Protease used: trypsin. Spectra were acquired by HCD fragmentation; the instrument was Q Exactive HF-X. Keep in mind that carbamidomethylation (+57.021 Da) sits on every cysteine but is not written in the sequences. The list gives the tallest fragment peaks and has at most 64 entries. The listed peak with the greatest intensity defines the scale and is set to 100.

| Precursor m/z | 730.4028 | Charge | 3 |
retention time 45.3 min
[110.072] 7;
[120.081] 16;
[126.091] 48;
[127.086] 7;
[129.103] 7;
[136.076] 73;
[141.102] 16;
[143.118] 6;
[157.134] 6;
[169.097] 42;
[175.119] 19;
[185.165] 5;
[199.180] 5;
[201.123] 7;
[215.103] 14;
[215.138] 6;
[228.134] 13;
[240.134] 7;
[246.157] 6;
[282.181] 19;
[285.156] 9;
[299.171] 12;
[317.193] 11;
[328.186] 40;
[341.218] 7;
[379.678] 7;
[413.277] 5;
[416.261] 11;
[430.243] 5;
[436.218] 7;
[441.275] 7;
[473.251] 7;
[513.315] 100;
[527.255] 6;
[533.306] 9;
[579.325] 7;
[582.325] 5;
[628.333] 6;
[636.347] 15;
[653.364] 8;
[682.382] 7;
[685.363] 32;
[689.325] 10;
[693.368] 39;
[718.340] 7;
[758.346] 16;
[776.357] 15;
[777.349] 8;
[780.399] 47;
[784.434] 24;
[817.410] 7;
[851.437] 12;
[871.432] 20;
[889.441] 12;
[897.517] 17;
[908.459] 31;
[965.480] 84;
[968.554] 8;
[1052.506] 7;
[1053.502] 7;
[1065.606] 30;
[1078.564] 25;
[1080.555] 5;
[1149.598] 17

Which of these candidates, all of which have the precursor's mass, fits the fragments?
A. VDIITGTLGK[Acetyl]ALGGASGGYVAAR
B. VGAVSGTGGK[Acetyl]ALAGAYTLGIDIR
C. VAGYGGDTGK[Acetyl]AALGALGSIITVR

Result: A, VDIITGTLGK[Acetyl]ALGGASGGYVAAR.

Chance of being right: 0.99
Annotated peaks:
immonium K(ac)-NH3 126.091
immonium Y 136.076
immonium K(ac) 143.118
y1 175.119
b2 215.103
int(IT) 215.138
int(GK[Acetyl]) 228.134
y2 246.157
int(GK[Acetyl]A) 299.171
y3 317.193
b3 328.186
int(LGK[Acetyl]) 341.218
a4 413.277
y4 416.261
b4 441.275
y5 579.325
y6 636.347
b7-H2O 682.382
y7 693.368
y8 780.399
y9 851.437
y10 908.459
y11 965.480
y12 1078.564
y13 1149.598